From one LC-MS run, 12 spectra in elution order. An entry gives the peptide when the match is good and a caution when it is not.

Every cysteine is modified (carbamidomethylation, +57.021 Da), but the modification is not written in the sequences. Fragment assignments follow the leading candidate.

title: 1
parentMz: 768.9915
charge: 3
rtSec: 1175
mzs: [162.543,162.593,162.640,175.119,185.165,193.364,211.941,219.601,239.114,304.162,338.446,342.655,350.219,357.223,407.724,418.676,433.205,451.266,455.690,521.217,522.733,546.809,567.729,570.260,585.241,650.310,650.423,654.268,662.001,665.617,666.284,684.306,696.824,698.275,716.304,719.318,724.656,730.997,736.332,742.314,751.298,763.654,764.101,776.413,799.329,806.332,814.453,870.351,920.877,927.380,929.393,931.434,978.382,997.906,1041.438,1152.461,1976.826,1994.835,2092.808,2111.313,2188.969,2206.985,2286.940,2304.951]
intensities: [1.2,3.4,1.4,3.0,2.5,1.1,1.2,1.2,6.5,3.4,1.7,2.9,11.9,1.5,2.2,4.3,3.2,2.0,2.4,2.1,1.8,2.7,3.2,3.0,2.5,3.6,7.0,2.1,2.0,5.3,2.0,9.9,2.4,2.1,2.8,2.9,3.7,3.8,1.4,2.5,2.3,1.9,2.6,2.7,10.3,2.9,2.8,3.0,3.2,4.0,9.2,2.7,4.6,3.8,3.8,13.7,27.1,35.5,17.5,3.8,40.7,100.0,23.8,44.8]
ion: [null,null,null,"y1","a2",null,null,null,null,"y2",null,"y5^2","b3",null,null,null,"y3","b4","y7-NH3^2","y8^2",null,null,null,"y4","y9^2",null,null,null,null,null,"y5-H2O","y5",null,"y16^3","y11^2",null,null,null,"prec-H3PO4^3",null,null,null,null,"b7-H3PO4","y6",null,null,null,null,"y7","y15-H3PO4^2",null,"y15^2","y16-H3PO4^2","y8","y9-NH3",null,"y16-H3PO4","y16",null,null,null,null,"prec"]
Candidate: VLHTQQS[Phospho]FDQNQDNHEER
Confidence: firm
Modified residues: phosphorylation on S7 | Calculated mass: 2303.9557 Da | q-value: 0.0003 | Order not fixed by the main ion series: V1-L2, Q5-S7, F8-D9

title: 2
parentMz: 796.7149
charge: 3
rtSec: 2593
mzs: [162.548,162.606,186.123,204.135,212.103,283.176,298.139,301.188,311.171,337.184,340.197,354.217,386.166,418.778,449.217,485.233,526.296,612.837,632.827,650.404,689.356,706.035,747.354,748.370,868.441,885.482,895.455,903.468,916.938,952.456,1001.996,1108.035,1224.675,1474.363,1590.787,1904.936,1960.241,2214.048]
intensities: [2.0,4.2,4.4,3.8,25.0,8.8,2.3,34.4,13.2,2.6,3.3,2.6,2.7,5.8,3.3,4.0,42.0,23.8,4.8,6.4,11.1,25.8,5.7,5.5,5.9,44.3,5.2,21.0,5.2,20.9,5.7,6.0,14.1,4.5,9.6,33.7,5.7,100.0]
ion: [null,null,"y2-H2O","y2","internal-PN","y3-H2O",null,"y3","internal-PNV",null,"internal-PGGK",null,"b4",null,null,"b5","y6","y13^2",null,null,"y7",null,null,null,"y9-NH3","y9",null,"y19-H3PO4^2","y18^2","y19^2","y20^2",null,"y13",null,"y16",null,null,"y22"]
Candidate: SSPNVANQAQS[Phospho]PGGKPVYPGAPGK
Confidence: good
Modified residues: phosphorylation on S11 | Calculated mass: 2387.1271 Da | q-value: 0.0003 | Order not fixed by the main ion series: P3-N4, N7-Q8, A9-S11, P12-K15, P16-V17, P19-A21, G23-K24

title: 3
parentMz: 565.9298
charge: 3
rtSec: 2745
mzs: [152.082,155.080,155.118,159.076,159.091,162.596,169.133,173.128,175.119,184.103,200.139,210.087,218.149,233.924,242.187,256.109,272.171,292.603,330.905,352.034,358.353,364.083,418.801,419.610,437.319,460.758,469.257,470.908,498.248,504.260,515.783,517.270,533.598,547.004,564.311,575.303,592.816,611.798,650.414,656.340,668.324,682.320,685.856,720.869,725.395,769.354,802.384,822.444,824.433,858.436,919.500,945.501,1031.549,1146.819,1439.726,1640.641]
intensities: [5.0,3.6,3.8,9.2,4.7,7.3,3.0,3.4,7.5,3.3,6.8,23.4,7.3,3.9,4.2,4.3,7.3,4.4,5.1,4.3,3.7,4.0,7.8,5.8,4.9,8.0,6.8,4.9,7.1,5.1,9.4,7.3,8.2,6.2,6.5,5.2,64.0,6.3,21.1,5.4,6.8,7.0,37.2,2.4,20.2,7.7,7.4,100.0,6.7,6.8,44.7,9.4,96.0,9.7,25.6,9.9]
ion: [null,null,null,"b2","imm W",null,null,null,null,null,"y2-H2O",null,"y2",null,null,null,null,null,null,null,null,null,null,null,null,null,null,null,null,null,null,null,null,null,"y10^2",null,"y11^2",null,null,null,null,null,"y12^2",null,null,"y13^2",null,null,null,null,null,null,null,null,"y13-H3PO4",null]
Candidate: SAS[Phospho]WGSSDHLKEIAK
Confidence: good
Modified residues: phosphorylation on S3 | Calculated mass: 1694.7665 Da | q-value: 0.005 | Order not fixed by the main ion series: S1-A2, S6-I13, A14-K15

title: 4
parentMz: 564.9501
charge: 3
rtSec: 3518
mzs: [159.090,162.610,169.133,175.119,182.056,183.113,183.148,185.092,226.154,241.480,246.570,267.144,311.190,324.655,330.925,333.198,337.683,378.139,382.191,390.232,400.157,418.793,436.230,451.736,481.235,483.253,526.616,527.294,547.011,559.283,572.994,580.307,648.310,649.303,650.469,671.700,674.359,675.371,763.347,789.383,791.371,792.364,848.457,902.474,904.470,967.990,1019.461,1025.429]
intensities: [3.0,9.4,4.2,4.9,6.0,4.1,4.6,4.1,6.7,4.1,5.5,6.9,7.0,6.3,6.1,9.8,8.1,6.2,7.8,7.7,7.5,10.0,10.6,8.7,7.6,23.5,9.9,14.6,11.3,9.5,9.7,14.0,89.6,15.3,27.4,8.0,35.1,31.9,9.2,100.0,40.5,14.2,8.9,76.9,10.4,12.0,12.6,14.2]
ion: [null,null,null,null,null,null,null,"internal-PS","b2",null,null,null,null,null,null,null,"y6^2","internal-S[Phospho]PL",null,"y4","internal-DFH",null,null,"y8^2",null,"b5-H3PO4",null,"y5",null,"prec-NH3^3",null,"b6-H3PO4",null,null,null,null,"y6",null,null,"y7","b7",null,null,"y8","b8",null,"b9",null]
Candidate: KPSTS[Phospho]PLLDFHSGVK
Confidence: tentative
Also possible: KPS[Phospho]TSPLLDFHSGVK [speculative]; KPST[Phospho]SPLLDFHSGVK [speculative]
The site of the modification is ambiguous.

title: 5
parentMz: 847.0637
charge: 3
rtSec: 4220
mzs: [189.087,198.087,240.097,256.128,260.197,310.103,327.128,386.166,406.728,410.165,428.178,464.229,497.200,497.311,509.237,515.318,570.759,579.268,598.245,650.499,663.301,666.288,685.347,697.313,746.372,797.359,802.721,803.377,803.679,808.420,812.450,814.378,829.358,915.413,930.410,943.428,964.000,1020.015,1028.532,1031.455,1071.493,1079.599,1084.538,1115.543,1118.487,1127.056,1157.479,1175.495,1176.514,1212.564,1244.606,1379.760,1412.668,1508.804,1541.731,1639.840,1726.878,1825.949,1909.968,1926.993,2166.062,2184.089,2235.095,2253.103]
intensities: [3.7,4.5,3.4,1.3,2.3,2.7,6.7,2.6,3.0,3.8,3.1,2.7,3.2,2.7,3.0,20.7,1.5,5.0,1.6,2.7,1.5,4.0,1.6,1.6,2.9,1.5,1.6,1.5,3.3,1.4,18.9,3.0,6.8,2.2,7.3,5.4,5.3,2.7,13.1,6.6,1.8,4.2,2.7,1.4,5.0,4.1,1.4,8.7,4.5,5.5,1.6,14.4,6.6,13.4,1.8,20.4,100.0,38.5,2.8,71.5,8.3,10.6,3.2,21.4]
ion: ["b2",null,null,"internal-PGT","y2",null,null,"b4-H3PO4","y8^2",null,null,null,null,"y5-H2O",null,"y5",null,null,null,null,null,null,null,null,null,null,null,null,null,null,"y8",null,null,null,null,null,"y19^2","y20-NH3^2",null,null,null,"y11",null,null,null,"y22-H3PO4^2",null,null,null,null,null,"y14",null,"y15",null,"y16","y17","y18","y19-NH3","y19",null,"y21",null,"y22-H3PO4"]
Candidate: TSS[Phospho]QETVSMEGSRPAVPAEPGTLK
Confidence: good
Modified residues: phosphorylation on S3 | Calculated mass: 2538.1673 Da | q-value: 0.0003 | Order not fixed by the main ion series: T1-S2, Q4-E5, G11-R13, P14-V16, P17-E19, P20-T22, L23-K24

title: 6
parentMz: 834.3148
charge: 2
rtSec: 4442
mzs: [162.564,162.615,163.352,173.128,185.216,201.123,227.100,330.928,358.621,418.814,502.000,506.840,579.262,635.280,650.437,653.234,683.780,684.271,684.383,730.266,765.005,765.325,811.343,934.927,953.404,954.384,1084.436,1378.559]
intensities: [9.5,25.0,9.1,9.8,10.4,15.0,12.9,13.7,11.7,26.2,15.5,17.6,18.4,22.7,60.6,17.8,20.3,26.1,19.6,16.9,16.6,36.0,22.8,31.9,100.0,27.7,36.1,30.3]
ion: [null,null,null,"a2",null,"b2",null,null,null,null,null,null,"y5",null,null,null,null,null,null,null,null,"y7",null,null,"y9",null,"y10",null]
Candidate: SLS[Phospho]TDMSTGEMDTGR
Confidence: fair
Also possible: SLST[Phospho]DMSTGEMDTGR [speculative]; S[Phospho]LSTDMSTGEMDTGR [speculative]
The site of the modification is ambiguous.

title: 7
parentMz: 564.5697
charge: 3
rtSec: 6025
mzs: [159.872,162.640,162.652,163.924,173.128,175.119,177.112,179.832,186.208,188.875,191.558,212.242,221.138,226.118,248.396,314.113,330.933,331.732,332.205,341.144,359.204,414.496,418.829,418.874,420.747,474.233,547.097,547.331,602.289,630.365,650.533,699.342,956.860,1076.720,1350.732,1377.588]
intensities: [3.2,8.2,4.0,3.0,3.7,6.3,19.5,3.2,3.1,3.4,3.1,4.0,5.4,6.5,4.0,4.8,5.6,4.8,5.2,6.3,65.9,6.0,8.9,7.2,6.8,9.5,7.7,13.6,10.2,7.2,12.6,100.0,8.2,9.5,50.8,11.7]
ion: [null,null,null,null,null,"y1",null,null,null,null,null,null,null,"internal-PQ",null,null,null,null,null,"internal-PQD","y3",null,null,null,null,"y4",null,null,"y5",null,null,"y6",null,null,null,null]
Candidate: GLSFDYT[Phospho]EPQDPSR
Confidence: tentative
Also possible: GLSFDY[Phospho]TEPQDPSR [speculative]; GLS[Phospho]FDYTEPQDPSR [speculative]
The site of the modification is ambiguous.

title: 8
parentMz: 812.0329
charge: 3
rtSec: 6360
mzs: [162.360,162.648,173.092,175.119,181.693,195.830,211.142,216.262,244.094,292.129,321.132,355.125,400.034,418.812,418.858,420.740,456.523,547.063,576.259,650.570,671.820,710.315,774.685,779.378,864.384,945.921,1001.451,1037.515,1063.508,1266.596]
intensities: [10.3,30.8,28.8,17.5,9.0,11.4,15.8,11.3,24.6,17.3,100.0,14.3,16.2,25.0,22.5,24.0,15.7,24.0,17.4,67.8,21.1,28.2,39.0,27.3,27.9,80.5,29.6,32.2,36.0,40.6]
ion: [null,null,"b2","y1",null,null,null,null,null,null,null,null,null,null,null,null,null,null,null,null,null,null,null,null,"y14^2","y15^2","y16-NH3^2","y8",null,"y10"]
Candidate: TADQQYQDAFNDELESFKER
Confidence: good
Modified residues: none | Calculated mass: 2433.0721 Da | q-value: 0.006 | Order not fixed by the main ion series: T1-A2, D3-Q5, Q7-F10, N11-D12, E13-E19

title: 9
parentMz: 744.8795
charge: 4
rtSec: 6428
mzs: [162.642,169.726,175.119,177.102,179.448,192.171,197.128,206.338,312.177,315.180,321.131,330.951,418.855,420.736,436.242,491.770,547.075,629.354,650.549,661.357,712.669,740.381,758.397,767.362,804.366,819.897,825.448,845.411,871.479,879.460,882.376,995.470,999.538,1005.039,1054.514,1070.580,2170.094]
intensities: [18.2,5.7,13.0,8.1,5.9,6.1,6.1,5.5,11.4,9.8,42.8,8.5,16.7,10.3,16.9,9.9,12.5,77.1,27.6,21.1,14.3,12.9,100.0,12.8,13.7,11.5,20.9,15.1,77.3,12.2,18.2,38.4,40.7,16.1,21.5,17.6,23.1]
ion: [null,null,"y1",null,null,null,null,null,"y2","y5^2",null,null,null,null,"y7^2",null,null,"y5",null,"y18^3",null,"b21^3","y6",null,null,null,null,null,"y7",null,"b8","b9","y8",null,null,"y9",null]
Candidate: VKGS[Phospho]QSNTLPAKGQETLSAQLEGFLHR
Confidence: tentative
Also possible: VKGSQS[Phospho]NTLPAKGQETLSAQLEGFLHR [speculative]; VKGSQSNT[Phospho]LPAKGQETLSAQLEGFLHR [speculative]
The site of the modification is ambiguous.

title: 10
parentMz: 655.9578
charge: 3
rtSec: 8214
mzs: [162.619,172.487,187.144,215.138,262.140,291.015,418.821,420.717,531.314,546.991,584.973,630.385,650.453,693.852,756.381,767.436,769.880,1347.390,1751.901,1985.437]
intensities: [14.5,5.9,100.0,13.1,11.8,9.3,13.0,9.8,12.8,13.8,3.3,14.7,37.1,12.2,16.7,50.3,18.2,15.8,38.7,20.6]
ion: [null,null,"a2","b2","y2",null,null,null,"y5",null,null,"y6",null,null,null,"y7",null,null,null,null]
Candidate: TLS[Phospho]TSGES[Phospho]LYHVLGVDK
Confidence: speculative
Also possible: TLS[Phospho]TS[Phospho]GESLYHVLGVDK [speculative]; TLSTS[Phospho]GES[Phospho]LYHVLGVDK [speculative]; TLS[Phospho]T[Phospho]SGESLYHVLGVDK [speculative]
The site of the modification is ambiguous.

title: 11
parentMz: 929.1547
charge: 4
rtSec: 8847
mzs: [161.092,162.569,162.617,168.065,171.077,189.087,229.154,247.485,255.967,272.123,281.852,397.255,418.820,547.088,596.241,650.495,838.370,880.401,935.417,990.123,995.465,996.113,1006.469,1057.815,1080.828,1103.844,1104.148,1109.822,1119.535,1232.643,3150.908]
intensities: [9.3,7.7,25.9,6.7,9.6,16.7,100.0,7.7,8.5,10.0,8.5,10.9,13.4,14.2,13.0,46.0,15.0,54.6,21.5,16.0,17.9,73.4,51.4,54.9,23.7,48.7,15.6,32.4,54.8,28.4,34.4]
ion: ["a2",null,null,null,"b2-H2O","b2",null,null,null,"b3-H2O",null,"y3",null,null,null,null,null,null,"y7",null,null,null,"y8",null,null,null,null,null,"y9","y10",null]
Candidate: TSTSSWS[Phospho]EEPVHSNMDISTGHMILAYMEDHLK
Confidence: speculative
Also possible: TSTSS[Phospho]WSEEPVHSNMDISTGHMILAYMEDHLK [speculative]; TSTSSWSEEPVHSNMDIS[Phospho]TGHMILAYMEDHLK [speculative]; TSTSSWSEEPVHS[Phospho]NMDISTGHMILAYMEDHLK [speculative]
The site of the modification is ambiguous.

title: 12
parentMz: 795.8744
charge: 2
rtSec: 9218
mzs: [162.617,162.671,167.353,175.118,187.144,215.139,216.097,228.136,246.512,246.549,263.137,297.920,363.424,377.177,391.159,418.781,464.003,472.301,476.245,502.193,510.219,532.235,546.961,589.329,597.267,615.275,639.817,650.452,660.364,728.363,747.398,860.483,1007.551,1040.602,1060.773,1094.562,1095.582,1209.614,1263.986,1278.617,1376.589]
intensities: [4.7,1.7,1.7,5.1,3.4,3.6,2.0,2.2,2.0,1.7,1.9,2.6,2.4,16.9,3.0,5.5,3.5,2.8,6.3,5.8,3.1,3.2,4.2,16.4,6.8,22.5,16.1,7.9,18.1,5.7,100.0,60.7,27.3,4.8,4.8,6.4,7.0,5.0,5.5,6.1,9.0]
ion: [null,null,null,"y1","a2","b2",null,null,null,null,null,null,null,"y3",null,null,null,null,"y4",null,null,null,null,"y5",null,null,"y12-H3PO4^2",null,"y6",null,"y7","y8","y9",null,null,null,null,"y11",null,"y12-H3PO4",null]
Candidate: ITS[Phospho]DSFISALVSDR
Confidence: good
Modified residues: phosphorylation on S3 | Calculated mass: 1589.7338 Da | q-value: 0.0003 | Order not fixed by the main ion series: I1-T2, D4-S5, S12-D13

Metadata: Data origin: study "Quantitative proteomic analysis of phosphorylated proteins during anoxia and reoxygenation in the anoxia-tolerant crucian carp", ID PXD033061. Sample organism: Carassius carassius. Sample details: material: brain; extract: phosphopeptides (TiO2 enrichment). Digestion of the proteins employed trypsin. Measurements were performed with Q Exactive as the instrument.